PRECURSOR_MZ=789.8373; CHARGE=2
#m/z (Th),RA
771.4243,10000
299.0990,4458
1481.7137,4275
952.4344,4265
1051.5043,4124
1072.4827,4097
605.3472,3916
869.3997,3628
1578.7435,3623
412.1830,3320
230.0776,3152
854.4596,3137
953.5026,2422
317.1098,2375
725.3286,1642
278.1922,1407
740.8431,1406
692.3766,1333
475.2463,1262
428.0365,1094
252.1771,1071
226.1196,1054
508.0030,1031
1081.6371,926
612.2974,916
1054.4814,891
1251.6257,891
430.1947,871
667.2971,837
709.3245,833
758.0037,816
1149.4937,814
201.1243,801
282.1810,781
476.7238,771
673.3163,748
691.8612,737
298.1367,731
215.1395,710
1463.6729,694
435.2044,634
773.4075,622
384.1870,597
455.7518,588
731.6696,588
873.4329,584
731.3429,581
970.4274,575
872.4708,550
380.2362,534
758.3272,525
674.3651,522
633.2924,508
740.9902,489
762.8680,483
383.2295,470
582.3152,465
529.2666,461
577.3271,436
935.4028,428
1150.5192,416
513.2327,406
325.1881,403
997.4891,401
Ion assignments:
ion	m/z
y2	252.1771
y3	380.2362
y5	605.3472
y7	869.3997
y7++	435.2044
y9	1149.4937
b2	230.0776
b3	317.1098
b4	430.1947
b5	529.2666
y6-H3PO4	674.3651
y7-H3PO4	771.4243
y8-H3PO4	952.4344
y8-H3PO4++	476.7238
y9-H3PO4	1051.5043
y11-H3PO4	1251.6257
b3-H2O	299.0990
b4-H2O	412.1830
b6-H3PO4	612.2974
precursor-H3PO4++	740.8431
int(SL)	201.1243
int(PQ)	226.1196
Candidates, best first:
1. NDSLVT[Phospho]PS[Phospho]PQQAR[Label:13C(6)] (99%)
Calculated monoisotopic mass: 1577.6583 Da
Intensity explained: 53%
Bond coverage: 8 of 12
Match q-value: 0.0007
Source protein: Isoform 2 of Mitochondrial fission factor (MFF, Q9GZY8-2)
Position in protein: 144-156
Species: Homo sapiens
Observed mass: 1577.660 Da
Stretches of unproven order: N1-D2, P7-S8, P9-Q10, A12-R13

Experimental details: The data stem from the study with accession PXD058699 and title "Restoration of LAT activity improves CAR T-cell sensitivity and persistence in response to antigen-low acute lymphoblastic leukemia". This one is from Homo sapiens. The sample was digested using trypsin. Note that the instrument was Q Exactive HF-X. Processing: isotope clusters collapsed and converted to charge 1; other peaks left as measured.